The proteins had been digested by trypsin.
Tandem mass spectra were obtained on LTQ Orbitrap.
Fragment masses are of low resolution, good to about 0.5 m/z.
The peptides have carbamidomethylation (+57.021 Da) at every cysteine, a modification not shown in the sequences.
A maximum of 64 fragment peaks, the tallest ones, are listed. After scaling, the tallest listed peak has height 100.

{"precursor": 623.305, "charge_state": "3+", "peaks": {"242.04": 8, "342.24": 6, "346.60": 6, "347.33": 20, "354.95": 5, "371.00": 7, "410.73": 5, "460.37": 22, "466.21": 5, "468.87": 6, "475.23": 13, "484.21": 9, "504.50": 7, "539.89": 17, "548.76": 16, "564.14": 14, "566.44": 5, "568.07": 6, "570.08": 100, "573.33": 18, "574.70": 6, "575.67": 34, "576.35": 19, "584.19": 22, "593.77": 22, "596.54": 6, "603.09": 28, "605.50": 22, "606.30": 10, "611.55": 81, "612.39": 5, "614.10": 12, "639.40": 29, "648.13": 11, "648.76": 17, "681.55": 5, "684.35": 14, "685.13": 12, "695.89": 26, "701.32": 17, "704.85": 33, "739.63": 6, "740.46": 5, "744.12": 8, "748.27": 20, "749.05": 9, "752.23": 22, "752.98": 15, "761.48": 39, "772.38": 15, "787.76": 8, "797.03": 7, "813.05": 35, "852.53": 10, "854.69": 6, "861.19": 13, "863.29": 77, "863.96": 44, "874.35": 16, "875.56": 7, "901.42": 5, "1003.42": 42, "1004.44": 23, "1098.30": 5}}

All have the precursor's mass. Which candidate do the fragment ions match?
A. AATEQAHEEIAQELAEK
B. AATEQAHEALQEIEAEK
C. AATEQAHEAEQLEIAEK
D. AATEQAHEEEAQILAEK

Answer: D

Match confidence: 99%
Fragment matches:
347.33,y3
460.37,y4
573.33,y5
701.32,y6
772.38,y7
901.42,y8
748.27,y13^2
813.05,y14^2
863.29,y15^2
548.76,b10^2
584.19,b11^2
704.85,b13^2
761.48,b14^2
797.03,b15^2
410.73,b8-18^2
475.23,b9-18^2
539.89,b10-18^2
639.40,b12-18^2
695.89,b13-18^2
852.53,b16-18^2
484.21,b9^2 or b5-17
648.76,y11^2 or b12^2
684.35,y12^2 or y6-17